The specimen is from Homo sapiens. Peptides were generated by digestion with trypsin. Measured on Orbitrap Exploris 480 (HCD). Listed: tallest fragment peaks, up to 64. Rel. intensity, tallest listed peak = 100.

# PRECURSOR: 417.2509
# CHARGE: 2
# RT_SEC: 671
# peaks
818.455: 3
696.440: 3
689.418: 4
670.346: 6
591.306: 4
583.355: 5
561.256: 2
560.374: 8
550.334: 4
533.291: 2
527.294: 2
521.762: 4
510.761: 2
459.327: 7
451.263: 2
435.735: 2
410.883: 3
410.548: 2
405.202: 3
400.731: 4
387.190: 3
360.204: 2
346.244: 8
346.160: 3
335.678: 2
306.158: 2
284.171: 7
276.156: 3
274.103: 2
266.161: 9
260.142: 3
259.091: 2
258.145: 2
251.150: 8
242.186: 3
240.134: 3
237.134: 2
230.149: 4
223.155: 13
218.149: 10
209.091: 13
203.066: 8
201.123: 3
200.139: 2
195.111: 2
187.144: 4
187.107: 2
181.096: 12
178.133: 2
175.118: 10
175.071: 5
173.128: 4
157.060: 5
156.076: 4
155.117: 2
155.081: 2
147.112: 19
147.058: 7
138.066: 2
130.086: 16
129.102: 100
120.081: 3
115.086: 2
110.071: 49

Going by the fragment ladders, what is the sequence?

Since the precursor at m/z 417.2509 has charge 2+, its neutral mass is 832.487 Da.

Here is the y series, read from the C-terminus and starting from water plus a proton (19.018):
y1 147.112: +128.094 = K
y2 284.171: +137.059 = H
y(n) 583.355: +299.184 = residues not identified by this step
y(n) 696.440: +113.085 = L/I
Spacing between the final y ion and MH+: 137.05 = H

b ladder as read from the N-terminus, with a proton (1.007) as the base:
b2 251.150: +250.143 = tentatively H + L/I, order unknown
b4 451.263: +200.113 = tentatively L/I + S, or T + V, order unknown
b5 550.334: +99.071 = V
Taking water and the last b ion from MH+ leaves 265.15 = tentatively H + K, order unknown

From these steps alone: HL<gap 200.113>VHK. L is written for L/I.

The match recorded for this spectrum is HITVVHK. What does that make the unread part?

TV weighs 200.116, for the gap of 200.113.
The whole peptide comes to 832.492 Da, against 832.487 measured.

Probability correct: 0.98
Annotation: 129.102 (y1-H2O), 110.071 (imm(H)), 147.112 (y1), 130.086 (y1-NH3), 223.155 (a2), 266.161 (y2-H2O), 251.150 (b2), 284.171 (y2), 583.355 (y5), 550.334 (b5), 696.440 (y6), 451.263 (b4)
Probably co-isolated: TKSDEETLKAK/3 at m/z 417.23, with 218.149 (y2), 230.149 (b2), 346.244 (y3), 459.327 (y4), 560.374 (y5), 689.418 (y6), 818.455 (y7)